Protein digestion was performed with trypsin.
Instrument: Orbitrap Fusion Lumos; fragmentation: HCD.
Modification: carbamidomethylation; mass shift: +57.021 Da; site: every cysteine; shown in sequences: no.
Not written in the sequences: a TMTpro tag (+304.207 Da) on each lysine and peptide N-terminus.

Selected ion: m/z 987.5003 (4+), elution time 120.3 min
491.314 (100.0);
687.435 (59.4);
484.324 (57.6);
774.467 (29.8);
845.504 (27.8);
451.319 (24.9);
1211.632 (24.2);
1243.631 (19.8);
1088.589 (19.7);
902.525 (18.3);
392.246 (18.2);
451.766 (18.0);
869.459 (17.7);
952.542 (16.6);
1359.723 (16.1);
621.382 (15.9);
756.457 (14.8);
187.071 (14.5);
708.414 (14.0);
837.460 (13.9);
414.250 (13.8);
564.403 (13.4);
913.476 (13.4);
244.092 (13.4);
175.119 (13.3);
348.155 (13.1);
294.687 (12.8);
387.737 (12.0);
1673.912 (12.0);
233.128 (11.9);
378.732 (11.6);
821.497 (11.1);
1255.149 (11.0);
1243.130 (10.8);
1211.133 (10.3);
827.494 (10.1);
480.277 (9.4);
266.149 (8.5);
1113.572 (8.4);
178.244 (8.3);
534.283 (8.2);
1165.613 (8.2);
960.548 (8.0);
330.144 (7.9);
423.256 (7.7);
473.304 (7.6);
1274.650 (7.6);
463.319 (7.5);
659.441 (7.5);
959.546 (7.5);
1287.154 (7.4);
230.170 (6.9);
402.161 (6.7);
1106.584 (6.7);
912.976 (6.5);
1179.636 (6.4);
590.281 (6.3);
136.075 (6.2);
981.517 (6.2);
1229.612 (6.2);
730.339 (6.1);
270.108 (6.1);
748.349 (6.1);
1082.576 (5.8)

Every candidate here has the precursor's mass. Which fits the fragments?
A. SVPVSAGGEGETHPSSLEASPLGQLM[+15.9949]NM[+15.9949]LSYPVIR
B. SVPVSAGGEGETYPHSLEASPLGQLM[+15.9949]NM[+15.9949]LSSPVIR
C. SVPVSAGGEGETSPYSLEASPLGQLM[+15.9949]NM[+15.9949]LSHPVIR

Which one? C, SVPVSAGGEGETSPYSLEASPLGQLM[+15.9949]NM[+15.9949]LSHPVIR.

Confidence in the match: 99%
Identified fragments: [(136.08, "imm(Y)"), (175.12, "y1"), (187.07, "internal GE"), (244.09, "internal GGE"), (330.14, "internal SPY-18"), (348.16, "internal SPY"), (392.25, "b1"), (463.32, "a2"), (473.30, "b2-18"), (484.32, "y4"), (491.31, "b2"), (590.28, "internal PYSLE"), (621.38, "y5"), (659.44, "a4"), (687.44, "b4"), (708.41, "y6"), (756.46, "b5-18"), (774.47, "b5"), (821.50, "y7"), (827.49, "b6-18"), (837.46, "y15-64^2"), (845.50, "b6"), (869.46, "y15^2"), (902.53, "b7"), (912.98, "y16^2"), (913.48, "y16^2 isotope"), (959.55, "b8"), (960.55, "b8 isotope"), (1082.58, "y9"), (1088.59, "b9"), (1165.61, "y10-64"), (1211.13, "y22-64^2"), (1211.63, "y22-64^2 isotope"), (1229.61, "y10"), (1243.13, "y22^2"), (1243.63, "y22^2 isotope"), (1274.65, "b11"), (1673.91, "y15-64")]